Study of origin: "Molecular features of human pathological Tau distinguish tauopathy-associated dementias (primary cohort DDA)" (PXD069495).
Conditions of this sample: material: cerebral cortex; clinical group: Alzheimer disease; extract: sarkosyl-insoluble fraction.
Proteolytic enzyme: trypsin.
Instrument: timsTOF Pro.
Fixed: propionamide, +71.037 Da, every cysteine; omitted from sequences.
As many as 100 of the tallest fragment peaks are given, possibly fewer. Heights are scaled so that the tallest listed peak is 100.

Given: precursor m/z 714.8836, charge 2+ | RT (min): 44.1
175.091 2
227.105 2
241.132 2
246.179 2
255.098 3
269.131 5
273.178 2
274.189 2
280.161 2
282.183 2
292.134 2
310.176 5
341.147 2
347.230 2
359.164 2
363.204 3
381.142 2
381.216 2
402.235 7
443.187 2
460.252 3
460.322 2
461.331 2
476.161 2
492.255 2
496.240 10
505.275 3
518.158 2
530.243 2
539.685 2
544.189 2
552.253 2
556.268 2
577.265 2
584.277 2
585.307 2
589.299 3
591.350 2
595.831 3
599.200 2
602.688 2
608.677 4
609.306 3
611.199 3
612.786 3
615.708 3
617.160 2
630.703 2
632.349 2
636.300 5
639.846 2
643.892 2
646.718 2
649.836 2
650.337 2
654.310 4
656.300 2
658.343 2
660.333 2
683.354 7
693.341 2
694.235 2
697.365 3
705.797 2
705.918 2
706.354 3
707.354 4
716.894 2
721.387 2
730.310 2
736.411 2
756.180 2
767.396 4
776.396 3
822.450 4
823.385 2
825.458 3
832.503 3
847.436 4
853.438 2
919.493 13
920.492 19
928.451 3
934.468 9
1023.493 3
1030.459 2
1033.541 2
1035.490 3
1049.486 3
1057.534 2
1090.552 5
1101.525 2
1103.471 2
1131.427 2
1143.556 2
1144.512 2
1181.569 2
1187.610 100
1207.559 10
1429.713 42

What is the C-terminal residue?
K (lysine).

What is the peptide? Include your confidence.
- IQPGNPSCTLSLK (99%)

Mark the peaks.
y11+ 1187.610 | y8+ 919.493 | y10+ 1090.552 | y7+ 822.450 | b6-H2O+ 589.299 | y8++ 460.252 | precursor-NH3++ 706.354 | y11-H2O++ 585.307 | y4+ 460.322 | y9+ 1033.541 | b5-H2O+ 492.255 | y12-NH3++ isotope 650.337 | y12-NH3++ 649.836 | y12++ 658.343 | y3+ 347.230